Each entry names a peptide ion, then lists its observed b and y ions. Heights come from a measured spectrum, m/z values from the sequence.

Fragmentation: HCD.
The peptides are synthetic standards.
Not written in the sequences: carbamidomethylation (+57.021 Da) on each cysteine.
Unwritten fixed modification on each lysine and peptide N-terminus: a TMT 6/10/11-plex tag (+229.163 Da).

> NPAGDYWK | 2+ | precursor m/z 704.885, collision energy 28
344.213, Intensität 1000 "b1"
376.276, Intensität 250 "y1"
562.355, Intensität 125 "y2"
684.351, Intensität 500 "b5"
725.418, Intensität 500 "y3"
1065.557, Intensität 375 "y7"

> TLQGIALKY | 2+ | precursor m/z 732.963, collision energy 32
331.218, Intensität 450 "b1"
444.302, Intensität 400 "b2"
539.339, Intensität 340 "y2"
572.361, Intensität 440 "b3"
629.382, Intensität 290 "b4"
642.426, Intensität 1000 "b8^2+"
652.423, Intensität 260 "y3"
723.460, Intensität 560 "y4"
742.466, Intensität 380 "b5"
813.503, Intensität 290 "b6"
836.544, Intensität 120 "y5"
893.566, Intensität 430 "y6"
926.587, Intensität 210 "b7"
1021.624, Intensität 270 "y7"
1134.708, Intensität 260 "y8"

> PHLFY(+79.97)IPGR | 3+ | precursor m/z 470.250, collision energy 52
165.100, Intensität 10 "y3^2+"
175.119, Intensität 590 "y1"
232.140, Intensität 150 "y2"
232.645, Intensität 200 "b2^2+"
289.187, Intensität 30 "b3^2+"
327.223, Intensität 110 "b1"
329.193, Intensität 620 "y3"
442.277, Intensität 100 "y4"
464.282, Intensität 1000 "b2"
577.366, Intensität 110 "b3"
685.307, Intensität 40 "y5"
724.434, Intensität 20 "b4"
832.375, Intensität 20 "y6"

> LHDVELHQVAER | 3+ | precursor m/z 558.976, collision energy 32
175.119, Intensität 280 "y1"
240.660, Intensität 60 "b2^2+"
298.174, Intensität 420 "b3^2+"
304.162, Intensität 40 "y2"
343.254, Intensität 80 "b1"
347.708, Intensität 240 "b4^2+"
370.196, Intensität 730 "y6^2+"
375.199, Intensität 200 "y3"
412.229, Intensität 730 "b5^2+"
426.738, Intensität 330 "y7^2+"
468.771, Intensität 180 "b6^2+"
474.267, Intensität 460 "y4"
480.313, Intensität 90 "b2"
491.259, Intensität 90 "y8^2+"
537.301, Intensität 350 "b7^2+"
540.793, Intensität 380 "y9^2+"
595.340, Intensität 600 "b3"
598.307, Intensität 30 "y10^2+"
601.330, Intensität 330 "b8^2+"
602.326, Intensität 1000 "y5"
650.864, Intensität 120 "b9^2+"
666.836, Intensität 110 "y11^2+"
686.383, Intensität 70 "b10^2+"
694.409, Intensität 160 "b4"
739.385, Intensität 640 "y6"
750.904, Intensität 80 "b11^2+"
823.451, Intensität 690 "b5"
852.469, Intensität 200 "y7"
936.535, Intensität 560 "b6"
981.511, Intensität 150 "y8"
1073.594, Intensität 20 "b7"
1080.580, Intensität 30 "y9"
1195.607, Intensität 30 "y10"